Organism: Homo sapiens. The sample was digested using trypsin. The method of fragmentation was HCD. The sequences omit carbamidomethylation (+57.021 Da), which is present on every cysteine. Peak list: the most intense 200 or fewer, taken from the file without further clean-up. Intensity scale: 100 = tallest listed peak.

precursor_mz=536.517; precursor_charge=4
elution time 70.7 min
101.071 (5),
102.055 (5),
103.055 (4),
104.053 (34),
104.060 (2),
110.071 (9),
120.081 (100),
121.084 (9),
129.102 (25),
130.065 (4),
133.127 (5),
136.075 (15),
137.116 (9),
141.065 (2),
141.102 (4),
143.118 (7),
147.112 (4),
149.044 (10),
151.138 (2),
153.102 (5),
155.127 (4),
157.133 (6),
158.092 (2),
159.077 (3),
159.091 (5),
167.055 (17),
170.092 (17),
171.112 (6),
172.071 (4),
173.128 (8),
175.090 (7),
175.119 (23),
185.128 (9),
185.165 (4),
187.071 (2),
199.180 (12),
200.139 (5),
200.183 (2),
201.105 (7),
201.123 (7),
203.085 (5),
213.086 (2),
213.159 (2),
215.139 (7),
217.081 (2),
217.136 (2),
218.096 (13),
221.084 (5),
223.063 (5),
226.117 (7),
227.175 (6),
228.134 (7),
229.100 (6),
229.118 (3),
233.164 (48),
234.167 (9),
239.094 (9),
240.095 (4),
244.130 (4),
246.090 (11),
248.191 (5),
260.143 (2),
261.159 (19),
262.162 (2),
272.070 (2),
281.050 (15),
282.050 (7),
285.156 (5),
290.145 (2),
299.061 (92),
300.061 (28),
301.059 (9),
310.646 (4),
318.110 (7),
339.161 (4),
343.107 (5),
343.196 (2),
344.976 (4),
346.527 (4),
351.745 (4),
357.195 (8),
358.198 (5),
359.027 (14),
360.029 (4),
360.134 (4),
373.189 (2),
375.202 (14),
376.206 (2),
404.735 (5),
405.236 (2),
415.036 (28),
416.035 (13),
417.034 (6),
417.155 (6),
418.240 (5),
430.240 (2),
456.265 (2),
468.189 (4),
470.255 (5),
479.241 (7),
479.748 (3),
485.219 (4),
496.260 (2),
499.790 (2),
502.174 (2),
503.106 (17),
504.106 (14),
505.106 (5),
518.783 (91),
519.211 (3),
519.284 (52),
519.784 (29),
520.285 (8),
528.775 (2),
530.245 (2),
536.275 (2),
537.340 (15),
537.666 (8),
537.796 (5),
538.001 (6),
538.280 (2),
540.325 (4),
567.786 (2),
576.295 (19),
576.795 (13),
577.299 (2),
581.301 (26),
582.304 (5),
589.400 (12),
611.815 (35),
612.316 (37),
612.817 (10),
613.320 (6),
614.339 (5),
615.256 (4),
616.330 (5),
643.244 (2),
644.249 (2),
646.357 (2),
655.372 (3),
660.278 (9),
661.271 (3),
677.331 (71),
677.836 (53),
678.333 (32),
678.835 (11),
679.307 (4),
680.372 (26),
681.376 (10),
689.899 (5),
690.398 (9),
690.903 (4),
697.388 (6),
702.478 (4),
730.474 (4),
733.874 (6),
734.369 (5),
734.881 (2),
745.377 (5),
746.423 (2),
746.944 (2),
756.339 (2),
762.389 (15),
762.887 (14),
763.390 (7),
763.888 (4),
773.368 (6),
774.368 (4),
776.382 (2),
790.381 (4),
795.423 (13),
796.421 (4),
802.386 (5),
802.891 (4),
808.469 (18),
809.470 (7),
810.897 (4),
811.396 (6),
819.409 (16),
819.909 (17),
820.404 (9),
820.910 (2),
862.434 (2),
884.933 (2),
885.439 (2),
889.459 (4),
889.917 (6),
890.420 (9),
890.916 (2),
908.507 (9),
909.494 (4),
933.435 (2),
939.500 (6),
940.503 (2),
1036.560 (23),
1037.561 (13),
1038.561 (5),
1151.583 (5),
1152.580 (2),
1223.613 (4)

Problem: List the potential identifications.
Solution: FINMNGLMADPMKVYKDR [99%]

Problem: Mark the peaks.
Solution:
104.053,imm. M
120.081,imm. F
121.084,imm. F iso1
136.075,imm. Y
143.118,internal GL-CO
158.092,y1-NH3
159.077,internal AD-CO
171.112,internal GL
172.071,internal NG
175.090,internal MA-CO
175.119,y1
187.071,internal AD
200.139,internal IN-CO
201.105,internal PM-CO
203.085,internal MA
213.086,internal DP
218.096,internal NM-CO
228.134,internal IN
229.100,internal PM
233.164,a2
234.167,a2 iso1
244.130,internal KD
246.090,internal NM
260.143,internal MK
261.159,b2
262.162,b2 iso1
285.156,internal NGL
290.145,y2
318.110,internal MAD
357.195,b3-H2O
360.134,internal NMN
373.189,internal GLMA
375.202,b3
376.206,b3 iso1
404.735,y6++
405.236,y6++ iso1
417.155,internal NMNG
418.240,y3
456.265,internal PMKV
470.255,y7++
518.783,y8++
519.284,y8++ iso1
519.784,y8++ iso2
520.285,y8++ iso3
567.786,y9-NH3++
576.295,y9++
576.795,y9++ iso1
577.299,y9++ iso2
581.301,y4
582.304,y4 iso1
611.815,y10++
612.316,y10++ iso1
612.817,y10++ iso2
613.320,y10++ iso3
660.278,b6-NH3
677.331,y11++
677.836,y11++ iso1
678.333,y11++ iso2
678.835,y11++ iso3
680.372,y5
681.376,y5 iso1
733.874,y12++
734.369,y12++ iso1
762.389,y13++
762.887,y13++ iso1
763.390,y13++ iso2
763.888,y13++ iso3
773.368,b7-NH3
774.368,b7-NH3 iso1
790.381,b7
808.469,y6
809.470,y6 iso1
810.897,y14-NH3++
811.396,y14-NH3++ iso1
819.409,y14++
819.909,y14++ iso1
820.404,y14++ iso2
820.910,y14++ iso3
884.933,y15++
885.439,y15++ iso1
933.435,y16-NH3++
939.500,y7
940.503,y7 iso1
1036.560,y8
1037.561,y8 iso1
1038.561,y8 iso2
1151.583,y9
1152.580,y9 iso1

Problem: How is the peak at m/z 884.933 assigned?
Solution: m/z 884.933 corresponds to y15++, i.e. the last 15 residues (MNGLMADPMKVYKDR), charge 2+.

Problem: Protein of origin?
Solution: Nuclear receptor corepressor 2 (NCOR2, Q9Y618), residues 409 to 426.

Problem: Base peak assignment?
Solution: Peak at m/z 120.081, assigned imm. F: the immonium ion of phenylalanine.

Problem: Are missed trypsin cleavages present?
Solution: Number missed: 2, directly after K13 and K16.